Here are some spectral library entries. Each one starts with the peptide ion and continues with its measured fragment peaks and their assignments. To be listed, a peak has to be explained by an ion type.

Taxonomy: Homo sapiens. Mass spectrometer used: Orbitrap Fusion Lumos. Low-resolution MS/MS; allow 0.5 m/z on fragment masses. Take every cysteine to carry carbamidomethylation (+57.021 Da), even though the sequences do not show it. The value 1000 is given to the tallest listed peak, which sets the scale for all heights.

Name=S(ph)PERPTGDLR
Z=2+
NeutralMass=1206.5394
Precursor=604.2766
picco 175.11: 34 (y1)
picco 288.23: 515 (y2)
picco 407.80: 33 (y7^2)
picco 452.16: 17 (b4-H3PO4)
picco 463.32: 22 (y8-H2O^2)
picco 472.33: 64 (y8^2)
picco 520.82: 208 (y9^2)
picco 555.35: 1000 (precursor-H3PO4^2)
picco 595.26: 106 (precursor-H2O^2)
picco 658.35: 50 (y6)
picco 822.45: 294 (b8-H3PO4)
picco 823.25: 17 (b8-H3PO4 13C)
picco 902.51: 46 (b8-H2O)
picco 920.48: 47 (b8)
Estimated confidence: 0.99

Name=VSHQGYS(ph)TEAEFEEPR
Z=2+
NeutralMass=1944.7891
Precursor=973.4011
picco 175.16: 91 (y1)
picco 272.17: 358 (y2)
picco 306.20: 143 (b3-H2O)
picco 324.26: 162 (b3)
picco 401.29: 100 (y3)
picco 452.21: 199 (b4)
picco 530.34: 95 (y4)
picco 554.28: 92 (y9^2)
picco 672.26: 127 (b6)
picco 677.40: 179 (y5)
picco 806.34: 127 (y6)
picco 831.60: 230 (y14-H3PO4^2)
picco 877.49: 111 (y7)
picco 880.61: 118 (y14^2)
picco 924.50: 1000 (precursor-H3PO4^2)
picco 964.68: 87 (precursor-H2O^2)
picco 1176.63: 137 (y10-H3PO4)
picco 1396.78: 174 (y12-H3PO4)
Estimated confidence: 0.85
Other candidates: VSHQGYST(ph)EAEFEEPR - 0.15